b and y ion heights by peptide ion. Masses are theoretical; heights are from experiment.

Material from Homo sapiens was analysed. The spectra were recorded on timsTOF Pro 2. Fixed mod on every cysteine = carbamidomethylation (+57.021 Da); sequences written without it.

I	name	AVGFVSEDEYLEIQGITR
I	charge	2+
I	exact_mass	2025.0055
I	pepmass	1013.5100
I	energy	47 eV
#m/z (Th),I(rel) (%),label
276.167,100,y2
375.203,75,b4
446.272,82,y4
474.271,45,b5
561.303,45,b6
574.331,49,y5
687.415,68,y6
690.346,45,b7
805.373,19,b8
816.457,47,y7
929.541,57,y8
934.415,85,b9
1092.605,86,y9
1097.479,74,b10
1210.563,45,b11
1221.647,49,y10
1336.674,45,y11
1339.605,46,b12
1452.689,26,b13
1465.717,54,y12
1552.749,33,y13
1637.769,69,b15
1651.817,78,y14

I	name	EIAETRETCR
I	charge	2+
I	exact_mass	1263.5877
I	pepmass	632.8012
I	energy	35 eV
#m/z (Th),I(rel) (%),label
243.134,100,b2
314.171,90,b3
443.214,55,b4
822.389,58,y6
951.431,40,y7
1022.468,45,y8
1090.483,60,b9

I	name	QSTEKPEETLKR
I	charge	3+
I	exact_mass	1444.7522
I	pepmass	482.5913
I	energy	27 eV
#m/z (Th),I(rel) (%),label
303.214,42,y2
416.298,100,y3
436.745,63,y7++
500.793,45,y8++
517.346,47,y4
565.314,58,y9++
574.283,60,b5
615.838,45,y10++
646.388,68,y5
659.354,83,y11++
775.431,62,y6
872.484,6,y7
1143.553,25,b10

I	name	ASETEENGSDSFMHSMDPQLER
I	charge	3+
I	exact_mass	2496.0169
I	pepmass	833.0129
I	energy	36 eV
#m/z (Th),I(rel) (%),label
288.119,42,b3
389.167,50,b4
518.209,51,b5
556.761,77,y9++
622.282,6,y10++
642.357,100,y5
647.252,40,b6
695.816,56,y11++
761.295,28,b7
796.845,49,y13++
818.316,36,b8
840.361,53,y14++
868.872,58,y15++
925.893,69,y16++
975.456,14,y8
990.415,83,y17++
1054.936,56,y18++
1105.460,72,y19++
1169.981,44,y20++
1679.715,15,y14

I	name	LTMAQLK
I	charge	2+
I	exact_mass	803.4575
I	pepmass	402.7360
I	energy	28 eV
#m/z (Th),I(rel) (%),label
388.255,21,y3
459.293,29,y4
545.275,36,b5
590.333,100,y5
691.381,50,y6

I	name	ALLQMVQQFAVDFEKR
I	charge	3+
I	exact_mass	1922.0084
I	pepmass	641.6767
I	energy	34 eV
#m/z (Th),I(rel) (%),label
634.325,75,y10++
694.352,75,y5
793.420,100,y6
864.457,75,y7
869.951,75,y14++
1011.526,98,y8
1267.643,35,y10

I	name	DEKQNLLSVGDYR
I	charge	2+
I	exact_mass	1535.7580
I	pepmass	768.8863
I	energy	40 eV
#m/z (Th),I(rel) (%),label
338.182,50,y2
453.209,75,y3
501.230,52,b4
510.231,100,y4
609.299,47,y5
615.273,57,b5
696.331,62,y6
728.357,46,b6
809.415,75,y7
841.441,45,b7
922.499,99,y8
1027.542,33,b9
1036.542,77,y9
1164.601,47,y10
1199.590,19,b11

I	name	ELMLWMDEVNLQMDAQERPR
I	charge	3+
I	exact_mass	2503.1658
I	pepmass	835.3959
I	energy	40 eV
#m/z (Th),I(rel) (%),label
243.134,75,b2
374.174,60,b3
487.258,45,b4
728.870,74,y12++
793.391,10,y13++
804.378,39,b6
850.905,37,y14++
916.425,45,y15++
1009.465,100,y16++
1066.007,69,y17++

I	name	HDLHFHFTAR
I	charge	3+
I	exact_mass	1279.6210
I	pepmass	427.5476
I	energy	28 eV
#m/z (Th),I(rel) (%),label
246.156,34,y2
253.093,50,b2
316.169,36,y5++
325.656,75,b5++
347.204,21,y3
366.177,45,b3
389.703,37,y6++
458.233,34,y7++
467.720,51,b7++
494.272,100,y4
503.236,29,b4
518.243,45,b8++
572.288,35,y9++
631.331,36,y5
650.305,28,b5
778.399,31,y6
787.363,23,b6
915.458,19,y7

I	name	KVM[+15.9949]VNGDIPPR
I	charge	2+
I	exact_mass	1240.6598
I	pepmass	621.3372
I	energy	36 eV
#m/z (Th),I(rel) (%),label
228.171,100,b2
272.172,43,y2
369.224,50,y3
482.309,55,y4
597.336,50,y5
760.366,18,b7
970.503,45,b9

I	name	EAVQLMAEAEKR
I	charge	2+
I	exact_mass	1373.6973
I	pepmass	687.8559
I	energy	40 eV
#m/z (Th),I(rel) (%),label
201.087,19,b2
300.155,18,b3
303.214,13,y2
428.214,44,b4
432.257,25,y3
503.294,19,y4
541.298,13,b5
632.336,23,y5
672.339,20,b6
703.373,75,y6
834.414,100,y7
872.418,19,b8
943.455,14,b9
947.498,93,y8
1072.498,17,b10
1075.556,37,y9
1174.625,17,y10

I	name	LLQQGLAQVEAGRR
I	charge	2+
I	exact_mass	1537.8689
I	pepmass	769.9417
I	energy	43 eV
#m/z (Th),I(rel) (%),label
355.234,60,b3
388.242,72,y3
459.279,57,y4
540.314,68,b5
588.321,59,y5
687.390,47,y6
724.435,100,b7
815.448,96,y7
886.485,52,y8
1056.591,73,y10